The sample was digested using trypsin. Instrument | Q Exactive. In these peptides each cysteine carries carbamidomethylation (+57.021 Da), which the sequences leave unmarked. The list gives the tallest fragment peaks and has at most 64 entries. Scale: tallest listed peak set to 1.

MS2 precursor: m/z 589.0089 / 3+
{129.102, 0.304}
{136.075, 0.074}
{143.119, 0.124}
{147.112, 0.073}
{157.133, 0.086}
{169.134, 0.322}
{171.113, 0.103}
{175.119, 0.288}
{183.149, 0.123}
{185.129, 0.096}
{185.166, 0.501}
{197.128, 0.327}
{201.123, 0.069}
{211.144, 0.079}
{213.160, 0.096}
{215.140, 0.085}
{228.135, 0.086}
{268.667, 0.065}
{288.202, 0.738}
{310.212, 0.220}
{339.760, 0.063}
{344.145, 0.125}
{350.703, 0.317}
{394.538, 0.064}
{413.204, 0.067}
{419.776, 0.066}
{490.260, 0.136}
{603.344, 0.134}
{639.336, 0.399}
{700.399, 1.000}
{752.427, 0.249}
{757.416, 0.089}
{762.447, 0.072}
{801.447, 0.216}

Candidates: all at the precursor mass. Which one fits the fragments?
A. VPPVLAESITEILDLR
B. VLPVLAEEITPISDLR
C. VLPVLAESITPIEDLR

B, that is, VLPVLAEEITPISDLR. b and y ions with a match: 3 for A, 9 for B and 4 for C.

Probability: 99%
Ion assignments: 157.13: internal LA-CO, 169.13: internal PV-CO, 175.12: y1, 183.15: internal LP-CO, 185.13: internal LA, 185.17: a2, 197.13: internal PV, 201.12: internal IS, 211.14: internal LP, 213.16: b2, 215.14: internal IT, 288.20: y2, 310.21: b3, 350.70: y6(2+), 413.20: internal PISD, 490.26: y4, 603.34: y5, 639.34: internal PVLAEE, 700.40: y6, 801.45: y7